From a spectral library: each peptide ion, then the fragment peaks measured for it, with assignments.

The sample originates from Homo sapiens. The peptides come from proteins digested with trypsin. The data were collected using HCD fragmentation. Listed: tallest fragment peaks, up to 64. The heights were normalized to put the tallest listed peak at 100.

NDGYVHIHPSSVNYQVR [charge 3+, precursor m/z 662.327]
101.072/8 (imm. Q)
102.056/7
110.072/100 (imm. H)
115.087/7
120.081/30
129.103/15
130.087/7
136.076/43 (imm. Y)
141.066/7
143.045/7
147.113/9
157.097/11 (internal PS-CO)
157.134/6
158.093/10 (y1-NH3)
159.113/15 (internal SV-CO)
166.062/11
167.046/10
167.082/6 (internal PS-H2O)
171.113/6
173.129/6
175.119/37 (y1)
184.072/15
185.057/11
185.093/10 (internal PS)
187.108/9 (internal SV)
193.098/7
201.124/7
202.083/16 (a2)
213.051/10 (b2-NH3)
223.156/19 (internal HI-CO)
230.078/42 (b2)
235.121/14 (internal HP)
237.135/15 (internal VH)
246.157/16
251.150/21 (internal HI)
254.114/7
270.072/6 (b3-NH3)
287.099/18 (b3)
289.163/9
350.219/12 (internal VHI)
370.201/25
400.198/6 (internal YVH)
402.247/6 (y3)
405.140/6
429.227/4
457.221/12 (internal GYVH)
525.274/11 (y9(2+))
565.317/13
572.249/8
582.231/7
584.793/7 (y10-H2O(2+))
593.803/6 (y10(2+))
610.331/17
616.316/6
679.354/30 (y5)
707.362/7
778.422/9 (y6)
865.453/28 (y7)
952.488/30 (y8)
1032.525/7
1049.540/84 (y9)
1051.529/11
1186.598/28 (y10)
1299.676/8 (y11)
Estimated confidence: 99%

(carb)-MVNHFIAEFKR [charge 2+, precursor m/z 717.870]
101.071/13
102.055/10 (imm. E)
110.072/69 (imm. H)
120.081/17 (imm. F)
126.055/21
129.102/81
130.086/11
136.076/39
141.102/8
147.058/8 (a1)
147.113/13
158.092/8 (y1-NH3)
159.091/8
167.118/9
175.119/73 (y1)
181.097/19
183.113/7
195.112/13
224.115/11 (internal NH-CO)
226.118/7
228.133/7
235.082/17
241.063/13
246.127/100 (a2)
252.109/24 (internal NH)
258.144/8
274.122/20 (b2)
276.172/8 (internal FK)
284.105/14
285.135/10 (internal HF)
312.101/35
383.137/9
388.164/18 (b3)
399.177/11 (internal NHF)
450.281/20 (y3)
480.200/7
497.228/20 (a4)
524.290/12 (y8(2+))
525.222/18 (b4)
526.240/12
526.578/7
555.279/10
561.273/7
579.330/8 (y4)
581.315/7 (y9(2+))
627.264/7
632.308/8
633.330/8 (y5-NH3)
644.294/11 (a5)
650.361/37 (y5)
672.288/14 (b5)
689.329/23
691.812/9
709.356/7 (p-NH3(2+))
740.336/23
763.445/62 (y6)
788.863/38
826.390/11
837.388/11
910.514/67 (y7)
940.436/9
1047.573/24 (y8)
1144.577/9
1161.616/25 (y9)
Estimated confidence: 99%